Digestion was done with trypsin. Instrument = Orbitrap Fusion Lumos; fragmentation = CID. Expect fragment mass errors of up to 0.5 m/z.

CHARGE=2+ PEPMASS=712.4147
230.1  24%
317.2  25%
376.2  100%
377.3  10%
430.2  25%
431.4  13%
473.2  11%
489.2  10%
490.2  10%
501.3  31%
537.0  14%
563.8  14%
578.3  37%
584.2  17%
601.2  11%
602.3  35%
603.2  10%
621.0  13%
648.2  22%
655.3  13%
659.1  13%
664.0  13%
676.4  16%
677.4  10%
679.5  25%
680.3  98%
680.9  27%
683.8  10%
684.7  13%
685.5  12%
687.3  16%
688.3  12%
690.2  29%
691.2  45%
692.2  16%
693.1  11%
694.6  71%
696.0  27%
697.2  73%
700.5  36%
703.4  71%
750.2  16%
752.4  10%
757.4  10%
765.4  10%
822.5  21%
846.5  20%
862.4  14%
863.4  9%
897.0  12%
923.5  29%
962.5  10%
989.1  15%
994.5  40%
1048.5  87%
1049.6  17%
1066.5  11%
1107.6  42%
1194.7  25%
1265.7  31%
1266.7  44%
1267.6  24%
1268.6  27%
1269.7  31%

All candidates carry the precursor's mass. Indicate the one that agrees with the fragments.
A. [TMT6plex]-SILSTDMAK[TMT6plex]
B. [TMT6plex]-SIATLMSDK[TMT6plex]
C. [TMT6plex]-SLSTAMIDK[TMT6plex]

Candidate B: [TMT6plex]-SIATLMSDK[TMT6plex].

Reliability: high, 99%
Peak labels:
y_1: 376.2
y_3: 578.3
y_5: 822.5
y_6: 923.5
y_7: 994.5
y_8: 1107.6
b_1: 317.2
b_2: 430.2
b_3: 501.3
b_4: 602.3
b_6: 846.5
b_8: 1048.5
b_4-H2O: 584.2
a_3 or y_2-H2O: 473.2
precursor-H2O^2+: 703.4
y_1 M+1: 377.3
b_4 M+1: 603.2
b_8 M+1: 1049.6